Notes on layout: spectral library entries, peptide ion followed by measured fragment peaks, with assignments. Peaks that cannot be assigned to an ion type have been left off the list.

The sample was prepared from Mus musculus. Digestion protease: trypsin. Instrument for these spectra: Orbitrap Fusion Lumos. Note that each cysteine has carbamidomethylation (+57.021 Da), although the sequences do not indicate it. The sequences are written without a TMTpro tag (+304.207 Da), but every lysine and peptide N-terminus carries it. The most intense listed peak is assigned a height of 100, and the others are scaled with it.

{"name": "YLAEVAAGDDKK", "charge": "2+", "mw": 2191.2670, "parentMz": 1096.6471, "mz_values": [305.2164, 440.2879, 451.3239, 468.2803, 581.3627, 781.4426, 880.5097, 883.6291, 998.6415], "intensity_values": [49, 30, 50, 100, 39, 86, 43, 49, 39], "ann": ["cleaved tag", "a1", "y1", "b1", "b2", "b4", "b5", "y2", "y3"]}
ID confidence: 0.99

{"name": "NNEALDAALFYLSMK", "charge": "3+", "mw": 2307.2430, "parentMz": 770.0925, "mz_values": [102.0554, 120.0814, 136.0763, 187.0720, 229.1196, 283.1452, 300.1569, 305.2160, 311.1415, 419.2598, 451.3220, 533.3019, 582.3632, 662.3453, 669.3952, 715.3760, 716.3625, 733.3828, 782.4799, 846.4661, 945.5419, 961.4948, 1032.5336, 1103.5706, 1216.6597], "intensity_values": [5, 26, 23, 5, 16, 11, 27, 8, 6, 7, 54, 16, 33, 54, 69, 7, 6, 100, 26, 17, 14, 37, 24, 48, 12], "ann": ["E immonium", "F immonium", "Y immonium", "internal DA", "internal LD", "internal FY-CO", "internal ALD", "cleaved tag", "internal FY", "b1", "y1", "b2", "y2", "b3", "y3", "b4-H2O", "b4-NH3", "b4", "y4", "b5", "y5", "b6", "b7", "b8", "b9"]}
ID confidence: 0.99

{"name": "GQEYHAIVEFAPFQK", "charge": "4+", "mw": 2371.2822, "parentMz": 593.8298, "mz_values": [110.0718, 120.0813, 136.0769, 217.1353, 245.1278, 305.2176, 451.3222, 460.2356, 495.7532, 552.2961, 562.3555, 579.3812, 601.8304, 619.3408, 666.3515, 782.3996], "intensity_values": [60, 36, 7, 30, 8, 11, 35, 81, 100, 47, 16, 26, 24, 22, 39, 46], "ann": ["H immonium", "F immonium", "Y immonium", "internal PF-CO", "internal PF", "cleaved tag", "y1", "b5++", "b6++", "b7++", "y2-NH3", "y2", "b8++", "b3", "b9++", "b4"]}
ID confidence: 0.99

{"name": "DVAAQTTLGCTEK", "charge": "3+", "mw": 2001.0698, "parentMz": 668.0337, "mz_values": [101.0721, 200.1031, 305.2169, 420.2426, 451.3240, 519.3126, 562.3543, 580.3648, 590.3499, 633.3954, 661.3864, 681.4127, 789.4434, 841.4423, 898.4713], "intensity_values": [12, 10, 20, 20, 45, 23, 9, 20, 100, 9, 74, 31, 29, 11, 32], "ann": ["Q immonium", "internal AQ", "cleaved tag", "b1", "y1", "b2", "a3", "y2", "b3", "a4", "b4", "y3", "b5", "y4", "y5"]}
ID confidence: 0.99